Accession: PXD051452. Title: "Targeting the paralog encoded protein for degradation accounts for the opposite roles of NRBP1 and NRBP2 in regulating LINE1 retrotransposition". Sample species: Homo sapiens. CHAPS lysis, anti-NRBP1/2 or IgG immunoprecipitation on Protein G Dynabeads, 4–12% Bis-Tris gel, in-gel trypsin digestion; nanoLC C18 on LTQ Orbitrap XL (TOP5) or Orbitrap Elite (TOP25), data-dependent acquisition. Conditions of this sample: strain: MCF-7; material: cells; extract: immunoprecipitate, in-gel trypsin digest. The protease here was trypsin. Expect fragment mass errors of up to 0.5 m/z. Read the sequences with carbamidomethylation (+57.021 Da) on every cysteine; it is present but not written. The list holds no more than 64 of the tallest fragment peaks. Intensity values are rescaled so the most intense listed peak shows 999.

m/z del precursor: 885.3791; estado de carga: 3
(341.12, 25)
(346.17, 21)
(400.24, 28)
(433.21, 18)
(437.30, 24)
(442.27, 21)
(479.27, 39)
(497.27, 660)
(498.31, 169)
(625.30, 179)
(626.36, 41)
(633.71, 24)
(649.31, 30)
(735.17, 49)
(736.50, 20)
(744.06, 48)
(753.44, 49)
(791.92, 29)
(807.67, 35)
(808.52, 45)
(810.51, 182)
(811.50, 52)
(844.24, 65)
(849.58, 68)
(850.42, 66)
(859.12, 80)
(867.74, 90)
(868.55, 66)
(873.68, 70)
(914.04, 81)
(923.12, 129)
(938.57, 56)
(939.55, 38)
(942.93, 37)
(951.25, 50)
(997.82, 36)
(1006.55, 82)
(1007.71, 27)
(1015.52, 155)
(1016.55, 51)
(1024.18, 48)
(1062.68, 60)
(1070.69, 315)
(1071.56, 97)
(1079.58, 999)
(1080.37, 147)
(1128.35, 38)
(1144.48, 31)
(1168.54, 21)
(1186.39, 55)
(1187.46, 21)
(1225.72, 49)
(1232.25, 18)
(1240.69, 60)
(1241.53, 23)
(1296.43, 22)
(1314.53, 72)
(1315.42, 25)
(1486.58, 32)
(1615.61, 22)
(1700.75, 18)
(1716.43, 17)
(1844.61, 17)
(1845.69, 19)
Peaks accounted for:
y3 +PQR	400.24
y4 +P	497.27
y5 +Q	625.30
y6 +Q	753.44
y7 +G	810.51
y8 +Q	938.57
y14 2+	791.92
b4	442.27
b10	1186.39
b11 +Q	1314.53
b13 +GD	1486.58
b13 2+	744.06
b14 +E	1615.61
b14 2+	808.52
b15 2+ +T	859.12
b16 +Q	1844.61
b16 2+	923.12
b18 2+ +GQ	1015.52
b19 2+ +Q	1079.58
b22 2+ +PPQ	1240.69
y4-H2O	479.27
b11-H2O	1296.43
b16-H2O 2+	914.04
b18-H2O 2+	1006.55
b19-H2O 2+	1070.69
y4 13C	498.31
y5 13C	626.36
y7 13C	811.50
y8 13C	939.55
b10 13C	1187.46
b11 13C	1315.42
b16 13C	1845.69
Putative peptide: [+26.0157]-EDGNEEDKENQGDETQGQQPPQR - possible, 55%
Precursor neutral mass: 2653.115 Da